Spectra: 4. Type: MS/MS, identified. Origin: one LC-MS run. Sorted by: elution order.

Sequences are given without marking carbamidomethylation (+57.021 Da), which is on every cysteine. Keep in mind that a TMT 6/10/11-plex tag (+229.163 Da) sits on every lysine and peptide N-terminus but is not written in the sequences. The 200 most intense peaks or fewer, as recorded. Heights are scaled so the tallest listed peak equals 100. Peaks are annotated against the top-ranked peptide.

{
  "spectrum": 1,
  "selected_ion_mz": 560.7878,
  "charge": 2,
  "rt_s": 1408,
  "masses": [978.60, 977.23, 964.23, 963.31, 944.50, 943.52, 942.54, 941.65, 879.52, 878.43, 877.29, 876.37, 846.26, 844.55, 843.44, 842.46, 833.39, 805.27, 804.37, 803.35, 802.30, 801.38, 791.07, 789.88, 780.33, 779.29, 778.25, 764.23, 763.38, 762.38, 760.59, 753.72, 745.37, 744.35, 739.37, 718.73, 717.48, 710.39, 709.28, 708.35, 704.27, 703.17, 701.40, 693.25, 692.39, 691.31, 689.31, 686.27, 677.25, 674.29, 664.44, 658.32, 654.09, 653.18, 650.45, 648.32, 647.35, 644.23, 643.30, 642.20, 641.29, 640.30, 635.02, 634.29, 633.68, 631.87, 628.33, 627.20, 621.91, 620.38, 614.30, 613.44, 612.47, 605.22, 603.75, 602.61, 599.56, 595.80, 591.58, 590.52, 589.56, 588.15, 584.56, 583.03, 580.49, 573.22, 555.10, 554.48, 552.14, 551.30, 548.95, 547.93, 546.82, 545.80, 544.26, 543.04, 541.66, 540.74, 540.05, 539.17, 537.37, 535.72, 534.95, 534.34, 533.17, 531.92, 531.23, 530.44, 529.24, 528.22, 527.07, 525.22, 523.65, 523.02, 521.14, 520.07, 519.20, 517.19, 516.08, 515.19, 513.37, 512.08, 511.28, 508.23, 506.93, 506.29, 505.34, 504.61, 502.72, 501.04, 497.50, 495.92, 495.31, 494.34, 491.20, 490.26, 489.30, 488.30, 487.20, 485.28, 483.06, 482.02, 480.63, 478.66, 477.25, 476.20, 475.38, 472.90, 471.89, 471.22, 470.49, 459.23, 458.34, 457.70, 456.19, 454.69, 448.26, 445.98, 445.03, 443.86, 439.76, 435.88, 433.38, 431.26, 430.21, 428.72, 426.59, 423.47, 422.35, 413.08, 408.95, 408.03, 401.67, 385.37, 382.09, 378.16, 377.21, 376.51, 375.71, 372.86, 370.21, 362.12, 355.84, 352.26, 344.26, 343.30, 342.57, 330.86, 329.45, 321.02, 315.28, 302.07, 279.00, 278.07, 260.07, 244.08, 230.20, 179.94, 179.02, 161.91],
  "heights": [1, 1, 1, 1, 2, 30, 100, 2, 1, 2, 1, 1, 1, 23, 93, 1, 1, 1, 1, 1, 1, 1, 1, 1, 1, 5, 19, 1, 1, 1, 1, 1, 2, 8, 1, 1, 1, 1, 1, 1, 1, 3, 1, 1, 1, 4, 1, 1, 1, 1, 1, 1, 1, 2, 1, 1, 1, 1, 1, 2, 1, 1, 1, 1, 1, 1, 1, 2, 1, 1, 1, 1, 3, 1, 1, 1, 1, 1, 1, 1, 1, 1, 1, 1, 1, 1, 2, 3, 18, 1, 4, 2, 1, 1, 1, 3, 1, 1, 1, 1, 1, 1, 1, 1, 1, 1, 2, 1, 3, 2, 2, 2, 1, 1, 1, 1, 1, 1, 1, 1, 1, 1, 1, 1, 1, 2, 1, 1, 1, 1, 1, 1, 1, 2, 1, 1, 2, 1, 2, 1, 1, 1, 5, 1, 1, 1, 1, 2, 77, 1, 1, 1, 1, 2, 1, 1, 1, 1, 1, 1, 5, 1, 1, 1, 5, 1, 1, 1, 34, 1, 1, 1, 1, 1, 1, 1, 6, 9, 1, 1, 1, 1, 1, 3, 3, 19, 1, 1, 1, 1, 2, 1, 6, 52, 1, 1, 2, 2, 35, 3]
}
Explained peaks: 179.02 is y1 +C, 278.07 is y2 +V, 377.21 is y3 +V, 691.31 is y6 +GPC, 778.25 is y7 +S, 343.30 is b1 +I, 430.21 is b2 +S, 744.35 is b5 +GPC, 843.44 is b6 +V, 942.54 is b7 +V, 378.16 is y3 M+1, 431.26 is b2 M+1, 692.39 is y6 M+1, 745.37 is b5 M+1, 779.29 is y7 M+1, 844.55 is b6 M+1, 943.52 is b7 M+1
Sequence: ISGPCVVC, 99%
PTMs: only the fixed ones
Precursor mass error: -0.8 ppm
Bond coverage: 5 of 7

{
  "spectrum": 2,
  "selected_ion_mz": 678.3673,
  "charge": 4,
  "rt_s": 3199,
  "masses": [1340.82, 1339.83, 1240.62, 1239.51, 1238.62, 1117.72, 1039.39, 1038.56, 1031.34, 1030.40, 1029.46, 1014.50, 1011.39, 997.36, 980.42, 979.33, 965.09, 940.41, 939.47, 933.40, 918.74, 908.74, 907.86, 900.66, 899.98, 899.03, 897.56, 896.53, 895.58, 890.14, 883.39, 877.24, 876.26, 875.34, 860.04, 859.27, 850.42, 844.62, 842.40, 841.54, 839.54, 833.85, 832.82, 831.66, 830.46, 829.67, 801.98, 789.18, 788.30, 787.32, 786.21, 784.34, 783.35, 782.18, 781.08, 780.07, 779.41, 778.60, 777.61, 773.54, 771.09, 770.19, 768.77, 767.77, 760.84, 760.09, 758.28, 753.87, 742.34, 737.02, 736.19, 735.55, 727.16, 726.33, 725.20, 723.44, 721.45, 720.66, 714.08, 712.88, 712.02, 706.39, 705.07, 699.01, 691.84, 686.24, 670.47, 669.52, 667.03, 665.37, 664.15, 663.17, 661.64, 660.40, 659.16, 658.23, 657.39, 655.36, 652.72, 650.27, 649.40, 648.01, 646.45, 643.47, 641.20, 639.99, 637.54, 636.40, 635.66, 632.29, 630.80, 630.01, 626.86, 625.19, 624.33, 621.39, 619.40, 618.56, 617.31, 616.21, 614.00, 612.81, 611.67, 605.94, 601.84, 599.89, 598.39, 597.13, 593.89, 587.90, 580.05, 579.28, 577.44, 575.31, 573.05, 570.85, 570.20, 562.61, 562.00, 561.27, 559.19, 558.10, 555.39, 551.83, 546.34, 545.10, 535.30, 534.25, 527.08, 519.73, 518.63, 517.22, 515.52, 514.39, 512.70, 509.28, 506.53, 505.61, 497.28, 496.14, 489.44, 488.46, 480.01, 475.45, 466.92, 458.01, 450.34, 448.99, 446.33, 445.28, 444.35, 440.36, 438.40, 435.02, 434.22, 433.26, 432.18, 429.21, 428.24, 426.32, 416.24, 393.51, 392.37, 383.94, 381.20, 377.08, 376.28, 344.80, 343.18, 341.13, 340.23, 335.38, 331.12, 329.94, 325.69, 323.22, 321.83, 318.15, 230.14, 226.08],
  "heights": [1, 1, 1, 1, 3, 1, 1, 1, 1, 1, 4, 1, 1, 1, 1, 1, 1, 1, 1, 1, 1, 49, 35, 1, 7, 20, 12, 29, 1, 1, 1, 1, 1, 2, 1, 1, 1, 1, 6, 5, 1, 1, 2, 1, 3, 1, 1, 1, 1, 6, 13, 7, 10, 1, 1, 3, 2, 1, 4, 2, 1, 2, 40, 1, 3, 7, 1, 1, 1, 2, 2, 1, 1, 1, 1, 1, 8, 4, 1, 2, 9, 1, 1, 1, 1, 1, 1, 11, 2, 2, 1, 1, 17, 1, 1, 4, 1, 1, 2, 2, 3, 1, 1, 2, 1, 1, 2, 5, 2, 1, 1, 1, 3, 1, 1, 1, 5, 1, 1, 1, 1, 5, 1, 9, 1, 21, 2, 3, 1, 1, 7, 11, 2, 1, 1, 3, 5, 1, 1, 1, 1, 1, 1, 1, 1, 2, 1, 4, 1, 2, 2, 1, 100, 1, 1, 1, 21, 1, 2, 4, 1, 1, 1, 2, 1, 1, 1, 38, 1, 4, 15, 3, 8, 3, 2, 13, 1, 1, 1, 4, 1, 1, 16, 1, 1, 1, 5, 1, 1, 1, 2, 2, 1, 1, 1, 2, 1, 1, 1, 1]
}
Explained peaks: 376.28 is y1 +K, 433.26 is y2 +G, 534.25 is y3 +T, 649.40 is y4 +D, 438.40 is y6²⁺ +PE, 1029.46 is y8 +PG, 515.52 is y8²⁺, 579.28 is y9²⁺ +Q, 736.19 is y12²⁺ +VTL, 779.41 is y13²⁺ +S, 907.86 is y15²⁺ +PC, 444.35 is b2 +TI, 669.52 is b4 +PQ, 783.35 is b5 +N, 392.37 is b5²⁺, 896.53 is b6 +L, 448.99 is b6²⁺, 777.61 is b12²⁺, 841.54 is b13²⁺ +Q, 899.03 is y15-H2O²⁺, 426.32 is b2-H2O, 661.64 is b10-H2O²⁺, 712.02 is b11-H2O²⁺, 768.77 is b12-H2O²⁺, 377.08 is y1 M+1, 434.22 is y2 M+1, 445.28 is b2 M+1, 535.30 is y3 M+1, 670.47 is b4 M+1, 897.56 is b6 M+1, 1030.40 is y8 M+1
Sequence: TIPQNLPCSVTLQPGPEDTGK, 99%
PTMs: only the fixed ones
Precursor mass error: -0.4 ppm
Bond coverage: 13 of 20

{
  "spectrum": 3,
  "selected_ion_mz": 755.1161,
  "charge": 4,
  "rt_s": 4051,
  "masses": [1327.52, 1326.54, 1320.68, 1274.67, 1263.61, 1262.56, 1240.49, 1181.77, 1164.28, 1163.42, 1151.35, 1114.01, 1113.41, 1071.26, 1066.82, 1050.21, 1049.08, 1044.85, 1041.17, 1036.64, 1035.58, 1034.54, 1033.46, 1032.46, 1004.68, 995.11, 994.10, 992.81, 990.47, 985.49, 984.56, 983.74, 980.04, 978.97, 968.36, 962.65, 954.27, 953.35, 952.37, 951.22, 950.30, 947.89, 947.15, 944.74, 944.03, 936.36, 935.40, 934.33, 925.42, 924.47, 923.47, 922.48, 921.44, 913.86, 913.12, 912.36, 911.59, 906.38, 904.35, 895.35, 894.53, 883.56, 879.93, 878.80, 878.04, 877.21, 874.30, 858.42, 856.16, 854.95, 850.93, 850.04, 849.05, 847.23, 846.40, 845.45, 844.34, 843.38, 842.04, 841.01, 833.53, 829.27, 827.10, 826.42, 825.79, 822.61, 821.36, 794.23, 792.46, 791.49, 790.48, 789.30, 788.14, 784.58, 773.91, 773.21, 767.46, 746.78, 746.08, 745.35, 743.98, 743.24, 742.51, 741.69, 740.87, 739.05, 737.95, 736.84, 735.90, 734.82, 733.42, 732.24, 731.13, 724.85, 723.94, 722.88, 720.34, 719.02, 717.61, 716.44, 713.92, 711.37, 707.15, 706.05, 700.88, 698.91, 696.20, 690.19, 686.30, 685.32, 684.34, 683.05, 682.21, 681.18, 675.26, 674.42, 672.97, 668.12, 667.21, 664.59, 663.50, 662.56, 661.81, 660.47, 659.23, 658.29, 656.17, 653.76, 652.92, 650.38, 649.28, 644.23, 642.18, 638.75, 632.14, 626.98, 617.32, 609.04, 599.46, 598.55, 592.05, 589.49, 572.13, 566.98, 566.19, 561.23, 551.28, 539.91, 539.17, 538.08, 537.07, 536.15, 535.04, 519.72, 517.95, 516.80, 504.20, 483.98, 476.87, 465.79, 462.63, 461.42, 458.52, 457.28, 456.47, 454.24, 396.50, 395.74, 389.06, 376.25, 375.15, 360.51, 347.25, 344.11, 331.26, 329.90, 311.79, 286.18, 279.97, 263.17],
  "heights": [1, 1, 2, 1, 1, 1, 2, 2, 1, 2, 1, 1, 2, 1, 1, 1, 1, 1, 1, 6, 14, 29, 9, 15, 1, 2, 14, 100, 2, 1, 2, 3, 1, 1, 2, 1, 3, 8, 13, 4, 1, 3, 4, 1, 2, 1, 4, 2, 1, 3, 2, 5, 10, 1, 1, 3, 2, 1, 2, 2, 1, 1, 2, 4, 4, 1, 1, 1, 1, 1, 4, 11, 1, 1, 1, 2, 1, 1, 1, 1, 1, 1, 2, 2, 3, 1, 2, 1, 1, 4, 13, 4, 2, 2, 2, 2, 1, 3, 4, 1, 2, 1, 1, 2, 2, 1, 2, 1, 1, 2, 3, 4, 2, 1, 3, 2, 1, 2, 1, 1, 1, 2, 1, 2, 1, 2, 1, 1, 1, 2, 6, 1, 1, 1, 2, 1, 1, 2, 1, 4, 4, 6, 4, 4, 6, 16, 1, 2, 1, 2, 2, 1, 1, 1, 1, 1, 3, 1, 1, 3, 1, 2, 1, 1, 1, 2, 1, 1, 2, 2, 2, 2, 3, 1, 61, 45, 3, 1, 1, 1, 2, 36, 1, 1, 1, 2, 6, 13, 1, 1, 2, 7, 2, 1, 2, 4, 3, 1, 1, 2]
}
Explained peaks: 504.20 is y4, 561.23 is y5 +G, 658.29 is y6 +P, 821.36 is y7 +Y, 935.40 is y9 +GG, 1032.46 is y10 +P, 516.80 is y10²⁺, 684.34 is y13²⁺ +N[Deamidated]GY, 850.04 is y16²⁺ +PAY, 992.81 is y19²⁺ +PMG, 790.48 is b6, 395.74 is b6²⁺, 921.44 is b7 +M, 461.42 is b7²⁺, 1034.54 is b8 +I, 517.95 is b8²⁺, 659.23 is y6 M+1, 791.49 is b6 M+1, 922.48 is b7 M+1, 936.36 is y9 M+1, 1033.46 is y10 M+1, 1035.58 is b8 M+1
Sequence: TPPPPAMIPMGPAYN[Deamidated]GYPGGYPGDVDR, 90%
PTMs: deamidation on N15
Precursor mass error: +1.7 ppm
Bond coverage: 11 of 26

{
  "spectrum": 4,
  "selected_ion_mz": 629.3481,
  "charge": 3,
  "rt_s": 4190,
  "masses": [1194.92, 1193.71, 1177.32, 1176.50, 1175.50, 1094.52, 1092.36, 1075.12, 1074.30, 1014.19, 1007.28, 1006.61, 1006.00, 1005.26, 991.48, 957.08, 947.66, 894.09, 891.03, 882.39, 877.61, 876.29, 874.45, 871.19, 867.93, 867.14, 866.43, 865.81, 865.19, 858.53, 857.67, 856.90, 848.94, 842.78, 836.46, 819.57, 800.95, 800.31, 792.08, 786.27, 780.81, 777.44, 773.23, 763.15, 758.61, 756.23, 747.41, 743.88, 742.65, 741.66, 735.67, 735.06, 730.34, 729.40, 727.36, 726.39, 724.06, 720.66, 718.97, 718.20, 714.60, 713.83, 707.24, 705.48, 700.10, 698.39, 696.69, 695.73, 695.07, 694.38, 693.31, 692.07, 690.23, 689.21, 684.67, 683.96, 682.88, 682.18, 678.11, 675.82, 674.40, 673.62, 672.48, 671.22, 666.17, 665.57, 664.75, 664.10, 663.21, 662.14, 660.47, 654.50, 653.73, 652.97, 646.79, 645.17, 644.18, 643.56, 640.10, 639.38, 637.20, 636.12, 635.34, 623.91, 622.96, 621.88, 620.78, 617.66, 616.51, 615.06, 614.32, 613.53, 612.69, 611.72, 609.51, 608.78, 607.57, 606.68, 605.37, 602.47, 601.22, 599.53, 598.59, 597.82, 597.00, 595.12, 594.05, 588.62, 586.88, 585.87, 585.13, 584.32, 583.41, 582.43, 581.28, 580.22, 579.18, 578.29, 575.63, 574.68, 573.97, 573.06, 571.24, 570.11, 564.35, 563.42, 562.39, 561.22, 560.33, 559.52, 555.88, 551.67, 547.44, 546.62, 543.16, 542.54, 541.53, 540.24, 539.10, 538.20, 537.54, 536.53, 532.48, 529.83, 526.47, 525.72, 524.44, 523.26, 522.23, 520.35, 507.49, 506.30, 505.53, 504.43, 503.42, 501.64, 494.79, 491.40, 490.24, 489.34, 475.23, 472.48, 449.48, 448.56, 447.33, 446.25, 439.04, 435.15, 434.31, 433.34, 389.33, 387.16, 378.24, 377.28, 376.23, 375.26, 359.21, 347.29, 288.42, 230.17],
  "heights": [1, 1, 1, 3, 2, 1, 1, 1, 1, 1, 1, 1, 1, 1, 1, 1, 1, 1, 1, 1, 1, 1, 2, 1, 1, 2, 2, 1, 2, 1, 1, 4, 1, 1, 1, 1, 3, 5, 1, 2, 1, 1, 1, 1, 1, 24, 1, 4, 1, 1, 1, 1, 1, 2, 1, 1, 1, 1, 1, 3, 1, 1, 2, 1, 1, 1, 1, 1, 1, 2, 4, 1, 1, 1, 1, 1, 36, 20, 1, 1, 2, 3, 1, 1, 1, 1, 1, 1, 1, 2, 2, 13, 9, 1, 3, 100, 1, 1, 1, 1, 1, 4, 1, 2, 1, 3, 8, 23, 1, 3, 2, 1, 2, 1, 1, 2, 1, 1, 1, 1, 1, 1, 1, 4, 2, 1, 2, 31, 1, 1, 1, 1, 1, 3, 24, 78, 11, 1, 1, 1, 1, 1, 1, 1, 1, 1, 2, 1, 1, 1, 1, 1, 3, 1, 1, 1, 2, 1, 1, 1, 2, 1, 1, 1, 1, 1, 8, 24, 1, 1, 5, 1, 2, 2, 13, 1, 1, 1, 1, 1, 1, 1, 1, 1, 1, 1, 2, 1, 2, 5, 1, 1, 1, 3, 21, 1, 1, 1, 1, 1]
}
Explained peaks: 376.23 is y1 +K, 523.26 is y2 +F, 580.22 is y3 +G, 693.31 is y4 +I, 579.18 is y8²⁺, 729.40 is b4, 503.42 is b6²⁺ +FE, 653.73 is b9²⁺ +STI, 682.18 is b10²⁺ +G, 756.23 is b11²⁺ +F, 1175.50 is b8-H2O, 1176.50 is b8-NH3, 588.62 is b8-H2O²⁺, 645.17 is b9-H2O²⁺, 377.28 is y1 M+1, 524.44 is y2 M+1, 581.28 is y3 M+1, 694.38 is y4 M+1, 730.34 is b4 M+1, 1177.32 is b8-NH3 M+1
Sequence: ELEQFESTIGFK, 99%
PTMs: only the fixed ones
Precursor mass error: -0.7 ppm
Bond coverage: 6 of 11

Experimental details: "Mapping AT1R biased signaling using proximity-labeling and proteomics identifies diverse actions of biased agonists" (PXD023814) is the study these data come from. Organism(s): Homo sapiens. Sample conditions: material: cells (streptavidin-enriched proximity-labeled proteins); genotype: doxycycline-inducible AT1R-APEX overexpression; extract: biotin-streptavidin enrichment; method: TMT multiplexed labeling, Orbitrap. Proteins were digested with trypsin. Ion dissociation was performed by CID. Expect fragment mass errors of up to 0.5 m/z.